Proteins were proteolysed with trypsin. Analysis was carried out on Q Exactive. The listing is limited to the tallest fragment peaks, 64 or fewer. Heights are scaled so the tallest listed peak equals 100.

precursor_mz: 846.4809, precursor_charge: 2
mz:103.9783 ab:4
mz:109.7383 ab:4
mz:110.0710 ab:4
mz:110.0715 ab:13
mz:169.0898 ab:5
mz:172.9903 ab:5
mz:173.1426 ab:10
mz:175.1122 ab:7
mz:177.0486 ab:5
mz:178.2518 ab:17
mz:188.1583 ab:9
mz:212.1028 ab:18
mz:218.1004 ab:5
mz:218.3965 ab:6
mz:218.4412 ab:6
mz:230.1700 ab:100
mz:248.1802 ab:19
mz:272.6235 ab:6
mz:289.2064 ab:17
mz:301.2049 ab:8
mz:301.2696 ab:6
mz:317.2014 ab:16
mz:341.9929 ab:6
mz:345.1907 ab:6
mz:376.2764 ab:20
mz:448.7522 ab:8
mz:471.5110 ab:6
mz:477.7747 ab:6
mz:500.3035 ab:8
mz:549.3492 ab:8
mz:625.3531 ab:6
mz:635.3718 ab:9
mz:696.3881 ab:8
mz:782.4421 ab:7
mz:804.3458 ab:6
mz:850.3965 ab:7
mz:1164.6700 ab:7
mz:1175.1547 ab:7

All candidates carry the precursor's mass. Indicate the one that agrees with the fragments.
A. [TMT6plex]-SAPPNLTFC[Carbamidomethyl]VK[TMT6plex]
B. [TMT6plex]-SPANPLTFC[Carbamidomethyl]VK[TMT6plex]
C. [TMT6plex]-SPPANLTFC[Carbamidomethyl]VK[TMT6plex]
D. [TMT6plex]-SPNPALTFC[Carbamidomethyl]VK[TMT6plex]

D, i.e. [TMT6plex]-SPNPALTFC[Carbamidomethyl]VK[TMT6plex]. In terms of matched b and y ions, the counts are 5 for A, 5 for B, 5 for C and 7 for D.

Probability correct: 0.99
Labelled peaks: intact tag 230.1700; a1 289.2064; b1 317.2014; y1 376.2764; a3 500.3035; b4 625.3531; y3 635.3718; b5 696.3881; y4 782.4421; y8 1164.6700